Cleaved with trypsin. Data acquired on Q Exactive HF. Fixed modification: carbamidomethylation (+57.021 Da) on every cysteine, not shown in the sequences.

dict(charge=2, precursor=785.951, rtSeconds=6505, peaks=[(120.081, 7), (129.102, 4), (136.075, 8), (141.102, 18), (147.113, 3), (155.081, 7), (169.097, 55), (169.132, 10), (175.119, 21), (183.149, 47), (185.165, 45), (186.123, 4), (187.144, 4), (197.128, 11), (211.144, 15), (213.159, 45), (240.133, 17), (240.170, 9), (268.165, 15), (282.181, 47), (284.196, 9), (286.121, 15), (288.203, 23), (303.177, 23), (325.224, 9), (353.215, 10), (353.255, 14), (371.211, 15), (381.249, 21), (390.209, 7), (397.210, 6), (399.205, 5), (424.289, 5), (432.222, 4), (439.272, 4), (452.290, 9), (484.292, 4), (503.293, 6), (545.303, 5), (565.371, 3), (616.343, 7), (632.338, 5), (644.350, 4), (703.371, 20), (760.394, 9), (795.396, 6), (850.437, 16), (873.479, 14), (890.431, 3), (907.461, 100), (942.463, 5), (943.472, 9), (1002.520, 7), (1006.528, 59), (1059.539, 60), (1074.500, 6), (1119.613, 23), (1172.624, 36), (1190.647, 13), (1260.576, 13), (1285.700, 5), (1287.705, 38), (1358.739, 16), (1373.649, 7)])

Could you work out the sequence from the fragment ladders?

The precursor appears at m/z 785.951 with charge 2+; its neutral mass is 1569.887 Da.

Stepping through the y ions from the C-terminus, beginning from water plus a proton (19.018):
y1 175.119: +156.101 = R
y2 303.177: +128.058 = Q
y3 432.222: +129.045 = E
y4 545.303: +113.081 = L/I
y5 616.343: +71.040 = A
y6 703.371: +87.028 = S
y7 850.437: +147.066 = F
y8 907.461: +57.024 = G
y9 1006.528: +99.067 = V
y10 1119.613: +113.085 = L/I
y11 1190.647: +71.034 = A
y12 1287.705: +97.058 = P
y13 1358.739: +71.034 = A
Step from the last y ion to MH+: 212.16 = a gap consistent with L/I + V

b ladder from the N-terminus, baseline proton = 1.007:
b2 213.159: +212.152 = a gap consistent with L/I + V
b3 284.196: +71.037 = A
b4 381.249: +97.053 = P
b5 452.290: +71.041 = A
b6 565.371: +113.081 = L/I

Putting the steps together: (212.152 Da)APALVGFSALEQR. This is not a full sequence. Read L as L or I.

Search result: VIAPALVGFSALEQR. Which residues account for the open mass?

212.152: VI, 212.152 by calculation
Its calculated mass is 1569.888 Da, and the precursor gives 1569.887.

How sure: almost certain, 99%
Explained peaks:
| m/z | ion |
|---|---|
| 120.081 | imm. F |
| 141.102 | int. AP-28 |
| 169.097 | int. AP |
| 175.119 | y1 |
| 185.165 | a2 |
| 213.159 | b2 |
| 240.133 | int. APA |
| 282.181 | int. IAP |
| 284.196 | b3 |
| 303.177 | y2 |
| 353.215 | int. IAPA |
| 353.255 | a4 |
| 381.249 | b4 |
| 424.289 | a5 |
| 432.222 | y3 |
| 452.290 | b5 |
| 545.303 | y4 |
| 565.371 | b6 |
| 616.343 | y5 |
| 644.350 | y12^2 |
| 703.371 | y6 |
| 850.437 | y7 |
| 890.431 | y8-17 |
| 907.461 | y8 |
| 1006.528 | y9 |
| 1119.613 | y10 |
| 1190.647 | y11 |
| 1287.705 | y12 |
| 1358.739 | y13 |
Probably co-isolated: MGPILGELQELSQR/2 at m/z 785.92, with b3 286.121, y3 390.209, b4 399.205, y4 503.293, y5 632.338, y6 760.394, y7 873.479, y8 1002.520, y9 1059.539, y10 1172.624, y11 1285.700